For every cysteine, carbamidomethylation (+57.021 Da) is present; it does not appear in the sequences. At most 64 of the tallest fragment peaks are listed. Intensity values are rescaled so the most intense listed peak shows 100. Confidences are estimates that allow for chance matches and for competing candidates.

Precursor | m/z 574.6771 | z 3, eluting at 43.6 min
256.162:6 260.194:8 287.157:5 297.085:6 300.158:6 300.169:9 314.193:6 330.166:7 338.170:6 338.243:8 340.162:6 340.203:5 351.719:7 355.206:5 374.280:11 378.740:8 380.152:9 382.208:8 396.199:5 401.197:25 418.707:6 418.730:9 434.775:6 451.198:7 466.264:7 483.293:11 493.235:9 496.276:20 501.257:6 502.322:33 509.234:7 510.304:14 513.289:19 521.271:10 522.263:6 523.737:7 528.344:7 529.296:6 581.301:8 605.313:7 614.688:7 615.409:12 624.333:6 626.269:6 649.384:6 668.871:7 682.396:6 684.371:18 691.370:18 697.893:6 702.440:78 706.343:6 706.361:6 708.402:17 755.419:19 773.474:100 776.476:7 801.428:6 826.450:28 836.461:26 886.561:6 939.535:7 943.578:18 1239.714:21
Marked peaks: 773.474 is y7+, 702.440 is y6+, 502.322 is y4+, 836.461 is b10+, 1239.714 is y13+, 943.578 is y9+, 691.370 is b8-NH3+, 708.402 is b8+, 615.409 is y5+, 483.293 is b5+, 260.194 is y2+, 382.208 is LNGP internal, 466.264 is b5-NH3+, 330.166 is SLE internal, 351.719 is y6++, 434.775 is y8-H2O++, 886.561 is y8+
First choice: VVLNGPGAAGIASLELIK 99%
Elemental formula: C78H136N20O23
Calculated monoisotopic mass: 1721.0087 Da
Precursor mass error: +0.4 ppm
Matched intensity: 48%
Cleavages seen: 9 of 17
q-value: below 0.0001
Protein match: NADP-dependent malic enzyme (CCNA_03663, A0A0H3CFK2)
Taxon: Caulobacter vibrioides

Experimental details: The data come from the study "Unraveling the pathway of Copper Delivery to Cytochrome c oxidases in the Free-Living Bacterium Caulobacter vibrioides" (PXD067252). Species sampled: Caulobacter vibrioides NA1000. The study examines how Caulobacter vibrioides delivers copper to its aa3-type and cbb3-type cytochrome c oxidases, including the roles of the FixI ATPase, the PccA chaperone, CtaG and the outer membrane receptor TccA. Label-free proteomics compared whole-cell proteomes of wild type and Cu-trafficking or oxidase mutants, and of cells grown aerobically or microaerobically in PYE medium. Conditions of this sample: strain: NA1000; material: whole cells. Cleavage enzyme: trypsin. These spectra were measured on timsTOF Pro.